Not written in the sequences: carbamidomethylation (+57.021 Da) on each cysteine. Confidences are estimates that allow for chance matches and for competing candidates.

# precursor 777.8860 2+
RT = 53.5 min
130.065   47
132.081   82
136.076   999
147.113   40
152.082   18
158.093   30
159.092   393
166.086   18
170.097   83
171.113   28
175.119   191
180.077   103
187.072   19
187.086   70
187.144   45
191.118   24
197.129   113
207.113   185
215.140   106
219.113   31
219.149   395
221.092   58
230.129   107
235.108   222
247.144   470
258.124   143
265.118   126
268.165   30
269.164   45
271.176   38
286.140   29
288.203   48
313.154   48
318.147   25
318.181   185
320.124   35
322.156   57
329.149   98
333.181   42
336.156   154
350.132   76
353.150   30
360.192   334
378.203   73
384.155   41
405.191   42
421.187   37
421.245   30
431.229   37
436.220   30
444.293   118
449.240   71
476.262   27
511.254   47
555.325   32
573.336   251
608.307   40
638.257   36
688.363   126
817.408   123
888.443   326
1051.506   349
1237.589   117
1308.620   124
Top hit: VFAWYAEDEGVLR
Match probability: 99%
Modified residues: none
Molecular formula: C73H103N17O21
Calculated mass: 1553.7514 Da
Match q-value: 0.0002
Protein's organism: Equus caballus
Neutral mass: 1553.757 Da
Residues the ladder does not order: V1-F2, G10-V11
Assignments: 136.076 is imm(Y), 247.144 is b2, 219.149 is a2, 159.092 is imm(W), 1051.506 is y9, 888.443 is y8, 573.336 is y5, 235.108 is internal YA, 175.119 is y1, 318.181 is b3, 207.113 is internal YA-CO, 258.124 is internal AW, 688.363 is y6, 1308.620 is y11, 817.408 is y7, 444.293 is y4, 1237.589 is y10, 230.129 is internal AW-CO, 288.203 is y2, 405.191 is internal FAW, 271.176 is y2-NH3, 421.187 is internal AWY, 555.325 is y5-H2O, 219.113 is internal FA, 158.093 is y1-NH3, 286.140 is internal EGV, 191.118 is internal FA-CO, 187.072 is internal EG

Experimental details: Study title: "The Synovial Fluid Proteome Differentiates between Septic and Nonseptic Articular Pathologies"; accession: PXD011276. Species: Equus caballus. Recorded for this sample: material: synovial fluid; health: osteoarthritis; extract: ProteoMiner low-abundance protein enrichment, on-bead tryptic digest. For digestion, trypsin was used. Measurements were performed with Q Exactive as the instrument.